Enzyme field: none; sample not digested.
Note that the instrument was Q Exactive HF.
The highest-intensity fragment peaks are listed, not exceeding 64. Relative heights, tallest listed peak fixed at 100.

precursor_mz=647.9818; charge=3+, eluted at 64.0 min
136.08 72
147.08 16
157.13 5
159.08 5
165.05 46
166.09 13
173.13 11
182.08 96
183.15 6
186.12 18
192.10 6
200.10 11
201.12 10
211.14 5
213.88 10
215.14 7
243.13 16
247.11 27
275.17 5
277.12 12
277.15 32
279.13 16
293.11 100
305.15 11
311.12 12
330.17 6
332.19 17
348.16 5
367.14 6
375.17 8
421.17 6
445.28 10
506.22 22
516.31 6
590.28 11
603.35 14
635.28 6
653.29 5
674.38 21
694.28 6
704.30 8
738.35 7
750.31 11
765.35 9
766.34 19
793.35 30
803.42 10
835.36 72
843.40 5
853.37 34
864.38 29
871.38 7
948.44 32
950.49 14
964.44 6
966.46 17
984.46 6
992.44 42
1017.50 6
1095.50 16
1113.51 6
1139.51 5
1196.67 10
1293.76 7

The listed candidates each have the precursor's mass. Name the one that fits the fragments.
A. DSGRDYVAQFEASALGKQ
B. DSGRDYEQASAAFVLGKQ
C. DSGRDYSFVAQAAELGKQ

The answer is DSGRDYVAQFEASALGKQ, option A. How many b and y ions match? 14 for A, 5 for B and 5 for C.

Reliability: 0.99
Fragment assignments: 136.08 (imm(Y)), 147.08 (y1), 275.17 (y2), 332.19 (y3), 348.16 (internal-FEA), 445.28 (y4), 516.31 (y5), 603.35 (y6), 674.38 (y7), 694.28 (b6), 765.35 (a7), 793.35 (b7), 803.42 (y8), 864.38 (b8), 950.49 (y9), 964.44 (a9), 992.44 (b9), 1139.51 (b10)